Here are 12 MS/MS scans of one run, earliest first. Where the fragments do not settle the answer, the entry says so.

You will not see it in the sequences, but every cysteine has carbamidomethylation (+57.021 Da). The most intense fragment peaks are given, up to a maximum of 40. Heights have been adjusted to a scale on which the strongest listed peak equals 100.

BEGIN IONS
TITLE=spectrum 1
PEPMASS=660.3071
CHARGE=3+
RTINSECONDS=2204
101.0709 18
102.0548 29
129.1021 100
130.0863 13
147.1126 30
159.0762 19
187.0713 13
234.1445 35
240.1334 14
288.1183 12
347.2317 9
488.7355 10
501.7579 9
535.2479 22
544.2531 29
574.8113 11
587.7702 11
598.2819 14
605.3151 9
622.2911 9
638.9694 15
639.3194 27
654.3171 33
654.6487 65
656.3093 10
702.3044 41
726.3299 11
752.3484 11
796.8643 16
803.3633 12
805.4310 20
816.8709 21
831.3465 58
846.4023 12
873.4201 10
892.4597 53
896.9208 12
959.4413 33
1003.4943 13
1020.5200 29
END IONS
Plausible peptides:
* DATVNKM[Oxidation]GEYKDYTAEK | 90%
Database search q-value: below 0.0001; Order taken from the database: D1-A2, N5-K11, D12-T14, A15-E16
Fragment ions: Imm-E at 102.05, y1-H2O at 129.10, y1-NH3 at 130.09, y1 at 147.11, a2 at 159.08, b2 at 187.07, b3 at 288.12, y15^3 at 598.28, precursor-CH4SO^3 at 638.97, y6 at 726.33, y13^2 at 796.86, b14^2 at 816.87, y14^2 at 846.40, y15^2 at 896.92
Likely also present: REETGEEKQSSLEEISK [z=3] - y2 at 234.14, y5 at 605.32, b6 at 702.30, y7 at 805.43, b7 at 831.35, y8 at 892.46, b8 at 959.44, y9 at 1020.52

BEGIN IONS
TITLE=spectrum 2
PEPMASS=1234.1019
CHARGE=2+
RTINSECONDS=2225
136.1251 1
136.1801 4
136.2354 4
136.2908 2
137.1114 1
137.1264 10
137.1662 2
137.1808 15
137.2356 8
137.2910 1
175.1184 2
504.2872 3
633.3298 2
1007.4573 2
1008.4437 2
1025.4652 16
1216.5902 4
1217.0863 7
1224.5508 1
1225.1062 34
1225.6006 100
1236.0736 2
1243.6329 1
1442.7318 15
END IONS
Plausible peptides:
* QRESYFVDAQPQQKEEGSKGR | 90%
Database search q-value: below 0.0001; Order taken from the database: Q1-D8, A9-Q10, P11-E15, G17-G20
Fragment ions: y1 at 175.12, y5 at 504.29, y6 at 633.33, b8-H2O at 1007.46, b8-NH3 at 1008.44, b8 at 1025.47, b10 at 1224.55, y11 at 1243.63, y13 at 1442.73

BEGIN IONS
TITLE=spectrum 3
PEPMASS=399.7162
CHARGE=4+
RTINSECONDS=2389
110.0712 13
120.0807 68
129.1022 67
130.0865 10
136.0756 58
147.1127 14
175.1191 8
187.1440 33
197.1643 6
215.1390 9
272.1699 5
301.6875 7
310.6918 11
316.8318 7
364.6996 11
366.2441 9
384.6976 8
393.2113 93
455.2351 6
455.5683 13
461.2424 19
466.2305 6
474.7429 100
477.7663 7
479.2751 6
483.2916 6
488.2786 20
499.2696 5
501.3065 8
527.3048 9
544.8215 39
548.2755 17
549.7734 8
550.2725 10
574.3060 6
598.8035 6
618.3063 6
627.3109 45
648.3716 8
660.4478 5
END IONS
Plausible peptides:
* TLKGTFYGHYRPR | 99%
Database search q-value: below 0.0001; Order taken from the database: T1-L2, H9-R11
Fragment ions: Imm-H at 110.07, Imm-F at 120.08, Imm-Y at 136.08, y1 at 175.12, a2 at 187.14, b2 at 215.14, y2 at 272.17, y7^3 at 316.83, y5^2 at 364.70, y6-NH3^2 at 384.70, y6^2 at 393.21, y11^3 at 461.24, y7-NH3^2 at 466.23, y7^2 at 474.74, b5-H2O at 483.29, b5 at 501.31, y8^2 at 548.28, y4-NH3 at 574.31, y9^2 at 598.80, y10-H2O^2 at 618.31, y10^2 at 627.31, b6 at 648.37

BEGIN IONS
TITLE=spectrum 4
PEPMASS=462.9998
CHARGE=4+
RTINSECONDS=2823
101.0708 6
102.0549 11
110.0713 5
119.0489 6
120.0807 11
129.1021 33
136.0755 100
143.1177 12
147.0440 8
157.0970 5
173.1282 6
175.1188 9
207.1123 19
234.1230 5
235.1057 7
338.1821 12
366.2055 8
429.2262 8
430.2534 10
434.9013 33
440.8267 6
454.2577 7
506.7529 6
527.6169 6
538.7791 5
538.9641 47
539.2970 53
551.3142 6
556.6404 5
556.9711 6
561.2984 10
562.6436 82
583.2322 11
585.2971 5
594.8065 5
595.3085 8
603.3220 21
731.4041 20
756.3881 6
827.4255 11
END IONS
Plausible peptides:
* YAIREDIEKGIEKER | 99%
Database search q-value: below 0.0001; Order taken from the database: I3-D6, I7-E8, G10-I11, E12-E14
Fragment ions: Imm-E at 102.05, Imm-Y at 136.08, y1 at 175.12, a2 at 207.11, b2 at 235.11, y6^2 at 366.21, y7^2 at 430.25, y13^3 at 538.96, y13^3 M+1 at 539.30, y9^2 at 551.31, y4 at 561.30, y14^3 at 562.64, y6 at 731.40

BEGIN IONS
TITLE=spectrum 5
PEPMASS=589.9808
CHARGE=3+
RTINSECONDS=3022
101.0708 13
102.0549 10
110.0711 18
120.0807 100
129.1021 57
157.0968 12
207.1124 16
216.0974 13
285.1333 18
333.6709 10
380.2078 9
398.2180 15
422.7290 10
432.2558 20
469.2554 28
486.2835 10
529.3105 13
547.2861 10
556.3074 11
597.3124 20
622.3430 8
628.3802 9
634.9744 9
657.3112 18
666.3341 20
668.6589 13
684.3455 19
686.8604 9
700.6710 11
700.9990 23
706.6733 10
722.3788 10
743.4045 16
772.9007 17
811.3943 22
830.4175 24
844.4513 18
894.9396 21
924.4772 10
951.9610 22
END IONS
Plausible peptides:
* KGENDLPGLTDVEKPR | 90%
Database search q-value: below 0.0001; Order taken from the database: K1-L6, P7-G8, E13-R16
Fragment ions: Imm-E at 102.05, y7^2 at 422.73, y4 at 529.31, y10^2 at 556.31, y5 at 628.38, y6 at 743.40, b8 at 811.39, y7 at 844.45, b9 at 924.48
Likely also present: HFLAQSFNTNEDTAEKLRSPDDERK [z=5] - b2 at 285.13, b3 at 398.22, y3 at 432.26, b4 at 469.26, y4 at 547.29, b5 at 597.31, b6 at 684.35

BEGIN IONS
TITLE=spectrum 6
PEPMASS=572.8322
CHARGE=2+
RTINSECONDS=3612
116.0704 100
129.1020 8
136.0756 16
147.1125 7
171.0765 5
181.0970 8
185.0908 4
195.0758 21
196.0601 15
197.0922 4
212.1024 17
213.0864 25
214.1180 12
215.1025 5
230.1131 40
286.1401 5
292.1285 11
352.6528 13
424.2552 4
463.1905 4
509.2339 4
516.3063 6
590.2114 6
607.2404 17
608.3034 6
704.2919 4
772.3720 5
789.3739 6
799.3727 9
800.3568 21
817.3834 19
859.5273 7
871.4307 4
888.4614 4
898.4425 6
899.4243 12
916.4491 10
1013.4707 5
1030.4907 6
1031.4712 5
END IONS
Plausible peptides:
* [Acetyl]-ATAAEKLSALK | 90%
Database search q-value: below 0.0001; Order taken from the database: A4-L10
Fragment ions: y1-H2O at 129.10, y1 at 147.11, b2-H2O at 197.09, b2 at 215.10, b3 at 286.14, y10^2 at 516.31, y8 at 859.53
Likely also present: YQGNSGPLVNP [z=2] - y1 at 116.07, y2 at 230.11, b2 at 292.13, b4 at 463.19, b8 at 817.38, b9 at 916.45, b10 at 1030.49

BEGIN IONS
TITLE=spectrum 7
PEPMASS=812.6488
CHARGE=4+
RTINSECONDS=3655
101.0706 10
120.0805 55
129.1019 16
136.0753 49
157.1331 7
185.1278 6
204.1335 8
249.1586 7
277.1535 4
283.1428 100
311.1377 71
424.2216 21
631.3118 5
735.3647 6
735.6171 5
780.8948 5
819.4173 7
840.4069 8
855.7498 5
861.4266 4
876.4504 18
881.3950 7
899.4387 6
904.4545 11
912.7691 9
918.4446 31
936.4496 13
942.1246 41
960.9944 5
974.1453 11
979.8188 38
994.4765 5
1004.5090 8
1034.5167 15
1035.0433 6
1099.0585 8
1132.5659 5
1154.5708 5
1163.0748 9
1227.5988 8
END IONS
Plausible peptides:
* FYLAGNQEQEFLKYQQQQQGGSQSQKGK | 99%
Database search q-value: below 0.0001; Order taken from the database: F1-Y2, E10-F11, Y14-Q16, G20-K26, G27-K28
Fragment ions: Imm-Q at 101.07, Imm-F at 120.08, y1-H2O at 129.10, Imm-Y at 136.08, LA-CO internal at 157.13, LA internal at 185.13, y2 at 204.13, YL-CO internal at 249.16, YL internal at 277.15, a2 at 283.14, b2 at 311.14, b3 at 424.22, y15^2 at 840.41, y22^3 at 861.43, y9 at 876.45, y23^3 at 899.44, y16^2 at 904.45, y24^3 at 918.44, y25^3 at 942.12, y17^2 at 960.99, y26^3 at 979.82, b16^2 at 994.48, y10 at 1004.51, y19^2 at 1099.06, y11 at 1132.57, y20-NH3^2 at 1154.57, y20^2 at 1163.07, y21^2 at 1227.60

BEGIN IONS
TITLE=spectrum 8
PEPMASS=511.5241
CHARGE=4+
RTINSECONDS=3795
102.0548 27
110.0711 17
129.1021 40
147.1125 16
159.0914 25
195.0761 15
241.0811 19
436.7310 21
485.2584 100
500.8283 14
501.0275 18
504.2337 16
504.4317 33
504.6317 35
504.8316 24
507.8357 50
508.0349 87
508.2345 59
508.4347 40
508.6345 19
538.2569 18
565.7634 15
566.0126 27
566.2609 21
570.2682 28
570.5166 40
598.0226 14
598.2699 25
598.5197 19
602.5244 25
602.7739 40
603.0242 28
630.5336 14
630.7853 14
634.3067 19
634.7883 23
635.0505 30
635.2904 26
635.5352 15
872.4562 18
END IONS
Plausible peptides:
* NNNPFKFLVPPQESQKR | 60%
Fragment ions: Imm-E at 102.05, y7^2 at 436.73, y8^2 at 485.26, y7 at 872.46

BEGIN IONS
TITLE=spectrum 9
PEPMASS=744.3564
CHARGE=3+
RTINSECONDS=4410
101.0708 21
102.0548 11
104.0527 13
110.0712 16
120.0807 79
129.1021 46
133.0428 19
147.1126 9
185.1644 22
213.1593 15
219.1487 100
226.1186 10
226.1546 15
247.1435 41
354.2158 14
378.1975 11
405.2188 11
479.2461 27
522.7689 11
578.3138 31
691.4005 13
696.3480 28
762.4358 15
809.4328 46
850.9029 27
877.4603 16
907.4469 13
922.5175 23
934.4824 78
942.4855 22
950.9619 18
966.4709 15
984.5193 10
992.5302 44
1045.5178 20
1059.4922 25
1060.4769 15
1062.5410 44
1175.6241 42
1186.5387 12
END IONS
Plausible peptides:
* LGCSISALDKSSDDYEMIVK | 90%
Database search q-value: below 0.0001; Order taken from the database: G2-C3, S6-K10, S11-V19
Fragment ions: Imm-E at 102.05, Imm-M at 104.05, y1-H2O at 129.10, Imm-C(cam) at 133.04, y1 at 147.11, y15^2 at 850.90, y16^2 at 907.45, y17^2 at 950.96, b10 at 1045.52, y19^2 at 1059.49, y10 at 1186.54
Likely also present: FVPKQPNMILQGDAIVTSSGK [z=3] - b2 at 247.14, y4 at 378.20, y5 at 479.25, y6 at 578.31, y7 at 691.40, y8 at 762.44, y9 at 877.46, y10 at 934.48, b8 at 942.49, y11 at 1062.54, y12 at 1175.62

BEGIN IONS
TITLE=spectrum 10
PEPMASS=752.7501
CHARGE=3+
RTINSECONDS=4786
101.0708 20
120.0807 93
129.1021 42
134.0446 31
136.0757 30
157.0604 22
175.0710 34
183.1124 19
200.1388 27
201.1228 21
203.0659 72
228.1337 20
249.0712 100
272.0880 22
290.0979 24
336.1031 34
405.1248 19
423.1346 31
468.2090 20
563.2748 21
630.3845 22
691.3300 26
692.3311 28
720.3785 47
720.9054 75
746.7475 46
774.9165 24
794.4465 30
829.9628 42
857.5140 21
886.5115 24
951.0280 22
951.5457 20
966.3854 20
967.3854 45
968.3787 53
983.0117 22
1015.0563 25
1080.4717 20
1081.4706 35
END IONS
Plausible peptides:
* QVQELAFPGSAQDVERLLKK | 90%
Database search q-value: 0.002; Order taken from the database: Q1-V2, P8-K20
Fragment ions: a1 at 101.07, Imm-F at 120.08, y1-H2O at 129.10, a2 at 200.14, b2 at 228.13, b4-NH3 at 468.21, y13^2 at 720.91, precursor-H2O^3 at 746.75, y14^2 at 794.45, y15^2 at 829.96, y16^2 at 886.51, y17^2 at 951.03, b18-NH3^2 at 983.01, y18^2 at 1015.06

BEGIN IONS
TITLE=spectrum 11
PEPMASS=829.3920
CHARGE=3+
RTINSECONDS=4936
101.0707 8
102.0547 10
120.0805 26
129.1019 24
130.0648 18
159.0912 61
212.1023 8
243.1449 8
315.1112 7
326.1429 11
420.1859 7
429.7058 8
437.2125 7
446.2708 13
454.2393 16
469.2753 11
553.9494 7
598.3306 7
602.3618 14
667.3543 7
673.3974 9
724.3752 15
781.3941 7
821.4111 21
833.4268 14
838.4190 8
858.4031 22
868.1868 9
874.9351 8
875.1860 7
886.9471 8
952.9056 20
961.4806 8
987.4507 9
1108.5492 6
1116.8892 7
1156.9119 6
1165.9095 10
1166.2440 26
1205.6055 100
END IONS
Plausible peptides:
* GALGVAIPGCPETFEEPQEQSNR | 60%
Fragment ions: a2 at 101.07, Imm-E at 102.05, Imm-F at 120.08, PGC internal at 315.11, y7^2 at 429.71, b6 at 469.28, y7 at 858.40, y16^2 at 952.91, y8 at 987.45, b13-H2O at 1205.61

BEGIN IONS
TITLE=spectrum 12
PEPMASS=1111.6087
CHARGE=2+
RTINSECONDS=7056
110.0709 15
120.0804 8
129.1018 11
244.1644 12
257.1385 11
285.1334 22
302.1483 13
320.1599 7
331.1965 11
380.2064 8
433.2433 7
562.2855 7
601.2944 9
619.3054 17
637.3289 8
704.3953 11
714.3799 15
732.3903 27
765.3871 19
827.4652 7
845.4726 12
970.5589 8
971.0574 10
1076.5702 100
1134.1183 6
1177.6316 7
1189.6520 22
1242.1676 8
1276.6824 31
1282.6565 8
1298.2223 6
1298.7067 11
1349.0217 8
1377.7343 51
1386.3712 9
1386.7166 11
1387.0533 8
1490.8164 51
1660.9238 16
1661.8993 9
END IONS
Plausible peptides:
* ATFLEGIITSLPTLGAGQSAFK | 99%
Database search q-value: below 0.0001; Order taken from the database: A1-F3, P12-L14, G15-A16, G17-K22
Fragment ions: Imm-F at 120.08, y1-H2O at 129.10, b3-H2O at 302.15, b3 at 320.16, b4 at 433.24, b5 at 562.29, b6-H2O at 601.29, b6 at 619.31, y6 at 637.33, a7 at 704.40, b7-H2O at 714.38, b7 at 732.39, y8 at 765.39, b8-H2O at 827.47, b8 at 845.47, y11 at 1076.57, y12 at 1189.65, y13 at 1276.68, y14 at 1377.73, y15 at 1490.82, y17 at 1660.92

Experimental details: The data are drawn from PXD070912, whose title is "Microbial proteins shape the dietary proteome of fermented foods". Recorded for this sample: material: tempeh; extract: SDS lysate, S-Trap tryptic peptides. Enzymatic digestion was performed using trypsin. Mass spectrometer Orbitrap Exploris 480, fragmentation HCD.